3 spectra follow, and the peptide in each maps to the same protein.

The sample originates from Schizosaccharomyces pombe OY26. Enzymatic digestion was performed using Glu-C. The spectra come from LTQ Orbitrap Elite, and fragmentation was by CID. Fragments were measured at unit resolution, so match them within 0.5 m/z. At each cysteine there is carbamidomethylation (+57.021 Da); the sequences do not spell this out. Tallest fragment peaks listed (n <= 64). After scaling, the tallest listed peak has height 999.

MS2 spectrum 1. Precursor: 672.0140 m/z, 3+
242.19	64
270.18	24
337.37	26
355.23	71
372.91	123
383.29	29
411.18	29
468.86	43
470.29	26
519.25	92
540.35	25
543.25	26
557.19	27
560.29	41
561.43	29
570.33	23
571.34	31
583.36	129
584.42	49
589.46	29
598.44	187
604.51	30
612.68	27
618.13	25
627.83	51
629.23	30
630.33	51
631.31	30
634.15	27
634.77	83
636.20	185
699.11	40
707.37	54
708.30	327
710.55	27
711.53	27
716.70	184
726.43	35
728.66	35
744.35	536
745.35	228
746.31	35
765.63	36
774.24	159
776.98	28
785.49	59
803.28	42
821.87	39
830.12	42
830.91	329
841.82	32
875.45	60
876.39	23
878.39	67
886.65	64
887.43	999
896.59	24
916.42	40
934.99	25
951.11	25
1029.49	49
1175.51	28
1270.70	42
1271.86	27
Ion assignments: b2 at 242.19, b3 at 355.23, y7 2+ at 372.91, y5 at 519.25, b10 2+ at 570.33, b5 at 583.36, b5 isotope at 584.42, y17 3+ at 634.77, b11 2+ at 636.20, y13 2+ at 716.70, y7-H2O at 726.43, y7 at 744.35, y7 isotope at 745.35, y14 2+ at 774.24, b14 2+ at 776.98, y8 at 875.45, y8 isotope at 876.39, b8 at 896.59, y17 2+ at 951.11, y11 at 1175.51, b11 at 1270.70, b11 isotope at 1271.86
Sequence: LKILDQKGNEMPQGKEGE
How sure: secure

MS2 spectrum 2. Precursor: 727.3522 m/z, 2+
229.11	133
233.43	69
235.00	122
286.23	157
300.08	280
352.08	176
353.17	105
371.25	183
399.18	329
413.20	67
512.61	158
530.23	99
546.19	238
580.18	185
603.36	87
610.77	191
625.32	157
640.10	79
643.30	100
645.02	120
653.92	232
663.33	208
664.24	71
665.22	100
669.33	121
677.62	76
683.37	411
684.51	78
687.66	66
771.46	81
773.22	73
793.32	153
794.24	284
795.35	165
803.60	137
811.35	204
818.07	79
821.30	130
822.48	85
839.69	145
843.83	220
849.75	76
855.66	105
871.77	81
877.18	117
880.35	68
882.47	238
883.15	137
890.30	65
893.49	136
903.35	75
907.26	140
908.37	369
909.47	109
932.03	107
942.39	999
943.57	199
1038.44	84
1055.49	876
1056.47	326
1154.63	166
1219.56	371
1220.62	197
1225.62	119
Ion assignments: b2 at 229.11, y2 at 235.00, b3 at 300.08, a4 at 371.25, b4 at 399.18, y5 at 546.19, b6-H2O at 625.32, b6 at 643.30, b12 2+ at 653.92, y6 at 683.37, y6 isotope at 684.51, b7 at 771.46, y7-H2O at 793.32, y7 at 811.35, b8-H2O at 890.30, b8 at 908.37, b8 isotope at 909.47, y8 at 942.39, y8 isotope at 943.57, y9-NH3 at 1038.44, y9 at 1055.49, y9 isotope at 1056.47, y10 at 1154.63, b11 at 1219.56, b11 isotope at 1220.62, y11 at 1225.62
Sequence: IDAVLMQHPDVSE
How sure: secure

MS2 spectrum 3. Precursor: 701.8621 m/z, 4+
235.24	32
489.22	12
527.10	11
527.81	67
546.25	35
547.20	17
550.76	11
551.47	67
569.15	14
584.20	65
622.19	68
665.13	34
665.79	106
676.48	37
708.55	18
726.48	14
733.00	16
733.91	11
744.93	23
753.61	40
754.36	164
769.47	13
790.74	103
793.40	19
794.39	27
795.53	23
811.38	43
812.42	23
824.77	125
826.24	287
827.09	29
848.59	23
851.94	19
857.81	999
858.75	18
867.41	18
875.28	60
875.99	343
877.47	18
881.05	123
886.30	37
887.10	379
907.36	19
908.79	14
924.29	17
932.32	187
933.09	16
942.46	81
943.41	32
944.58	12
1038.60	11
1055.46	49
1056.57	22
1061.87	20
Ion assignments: y2 at 235.24, b10 2+ at 527.81, y5 at 546.25, y5 isotope at 547.20, b19 3+ at 665.79, b13 2+ at 676.48, b15 2+ at 790.74, y7-NH3 at 794.39, y7 at 811.38, y7 isotope at 812.42, b23 3+ at 824.77, b16 2+ at 826.24, b24 3+ at 857.81, b18 2+ at 932.32, y8 at 942.46, y8 isotope at 943.41, y9 at 1055.46, y9 isotope at 1056.57, b20 2+ at 1061.87
Sequence: LVNRGGEKISPAEIDAVLMQHPDVSE
How sure: secure

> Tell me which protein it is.
Oxalate--CoA ligase (pcs60, O74976).

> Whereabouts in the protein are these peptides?
LKILDQKGNEMPQGKEGE (338-355), LVNRGGEKISPAEIDAVLMQHPDVSE (407-432), IDAVLMQHPDVSE (420-432).

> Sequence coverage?
covered=44; length=512 residues; coverage=9%